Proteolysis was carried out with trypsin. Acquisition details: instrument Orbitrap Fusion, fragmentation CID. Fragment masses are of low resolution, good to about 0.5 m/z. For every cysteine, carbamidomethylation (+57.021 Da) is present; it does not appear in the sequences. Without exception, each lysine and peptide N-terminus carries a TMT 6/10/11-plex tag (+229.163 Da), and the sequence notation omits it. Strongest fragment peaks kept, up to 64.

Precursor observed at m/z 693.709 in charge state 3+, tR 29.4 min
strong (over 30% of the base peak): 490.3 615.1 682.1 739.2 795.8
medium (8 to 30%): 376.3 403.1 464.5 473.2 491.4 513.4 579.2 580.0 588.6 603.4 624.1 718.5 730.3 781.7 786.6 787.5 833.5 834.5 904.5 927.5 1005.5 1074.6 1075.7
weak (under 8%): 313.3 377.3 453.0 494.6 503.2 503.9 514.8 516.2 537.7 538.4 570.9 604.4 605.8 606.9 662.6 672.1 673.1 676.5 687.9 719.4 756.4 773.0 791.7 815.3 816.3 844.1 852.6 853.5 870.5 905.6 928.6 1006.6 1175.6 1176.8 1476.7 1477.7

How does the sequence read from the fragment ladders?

With m/z 693.709 and charge 3+, the precursor has a neutral mass of 2078.105 Da.

y-ion ladder, read starting at the C-terminus, from H2O plus a proton (19.018):
y1 376.3: +357.3 = K(+229.16)
y2 490.3: +114.0 = N
y3 603.4: +113.1 = L/I
y4 718.5: +115.1 = D
y5 833.5: +115.0 = D
y6 904.5: +71.0 = A
y7 1005.5: +101.0 = T
From the last y ion to the whole peptide (MH+): 1073.6 = a gap, not read here

From the N-terminus, the b series, with one proton (1.007) as its origin:
b(n) 513.4: +512.4 = a gap that could be P + W, after taking off the terminal +229.16
b(n) 756.4: +243.0 = a gap that could be D + Q, or E + N, or G + W, or R + S
b(n) 870.5: +114.1 = N
b(n) 927.5: +57.0 = G
b(n) 1074.6: +147.1 = F
b(n) 1175.6: +101.0 = T
b(n) 1476.7: +301.1 = a gap that could be D + W
MH+ less water exceeds the last b ion by 584.4, corresponding to a gap, not read here

Sequence with mass gaps: [512.4 Da][243.0 Da]NGFTADDLNK. L stands for leucine or isoleucine, which have the same mass.

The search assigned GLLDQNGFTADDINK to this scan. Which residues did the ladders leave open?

- [+229.1629]-GLL: calculated 512.353, observed 512.4
- DQ: calculated 243.086, observed 243.0
The peptide's calculated mass is 2078.105 Da.

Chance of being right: 0.99
Ions assigned: 376.3 -> y1, 490.3 -> y2, 603.4 -> y3, 718.5 -> y4, 833.5 -> y5, 904.5 -> y6, 453.0 -> y6++, 1005.5 -> y7, 503.2 -> y7++, 605.8 -> y9++, 662.6 -> y10++, 513.4 -> b3, 756.4 -> b5, 870.5 -> b6, 927.5 -> b7, 464.5 -> b7++, 1074.6 -> b8, 1175.6 -> b9, 588.6 -> b9++, 624.1 -> b10++, 1476.7 -> b12, 739.2 -> b12++, 795.8 -> b13++, 473.2 -> y2-NH3, 816.3 -> y5-NH3, 579.2 -> b9-H2O++, 615.1 -> b10-H2O++, 786.6 -> b13-H2O++, 377.3 -> y1 13C, 491.4 -> y2 13C, 604.4 -> y3 13C, 719.4 -> y4 13C, 834.5 -> y5 13C, 905.6 -> y6 13C, 928.6 -> b7 13C, 1006.6 -> y7 13C, 1075.7 -> b8 13C, 1176.8 -> b9 13C, 1477.7 -> b12 13C